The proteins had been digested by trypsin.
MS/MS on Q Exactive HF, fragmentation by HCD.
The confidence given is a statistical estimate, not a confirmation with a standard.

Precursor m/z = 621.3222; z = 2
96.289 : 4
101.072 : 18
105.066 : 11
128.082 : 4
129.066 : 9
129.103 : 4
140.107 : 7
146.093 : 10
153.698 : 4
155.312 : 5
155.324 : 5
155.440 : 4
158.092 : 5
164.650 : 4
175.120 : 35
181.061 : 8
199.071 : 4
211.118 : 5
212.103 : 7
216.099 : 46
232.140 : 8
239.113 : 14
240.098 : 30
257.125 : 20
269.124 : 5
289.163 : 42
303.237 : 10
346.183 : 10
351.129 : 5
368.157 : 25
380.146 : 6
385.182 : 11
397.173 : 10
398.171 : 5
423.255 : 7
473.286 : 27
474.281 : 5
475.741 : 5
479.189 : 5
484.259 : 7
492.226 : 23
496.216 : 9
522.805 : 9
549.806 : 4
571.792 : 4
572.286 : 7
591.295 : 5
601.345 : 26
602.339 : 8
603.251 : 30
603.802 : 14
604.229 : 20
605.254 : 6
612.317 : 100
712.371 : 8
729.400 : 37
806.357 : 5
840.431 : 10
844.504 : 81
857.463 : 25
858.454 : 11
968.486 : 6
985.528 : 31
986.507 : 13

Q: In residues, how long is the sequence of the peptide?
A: Peptide length = 10 residues.

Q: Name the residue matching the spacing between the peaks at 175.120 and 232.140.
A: The spacing comes out at 57.020. That corresponds to glycine (G), residue mass 57.021.

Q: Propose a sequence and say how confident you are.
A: QQQQQQK(prop)GGR (high)

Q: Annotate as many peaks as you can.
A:
| m/z | ion |
|---|---|
| 101.072 | a1 |
| 158.092 | y1-NH3 |
| 175.120 | y1 |
| 232.140 | y2 |
| 239.113 | b2-H2O |
| 240.098 | b2-NH3 |
| 257.125 | b2 |
| 289.163 | y3 |
| 368.157 | b3-NH3 |
| 385.182 | b3 |
| 473.286 | y4 |
| 496.216 | b4-NH3 |
| 601.345 | y5 |
| 612.317 | prec-H2O^2+ |
| 712.371 | y6-NH3 |
| 729.400 | y6 |
| 840.431 | y7-NH3 |
| 857.463 | y7 |
| 968.486 | y8-NH3 |
| 985.528 | y8 |

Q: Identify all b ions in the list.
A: b2 and b3.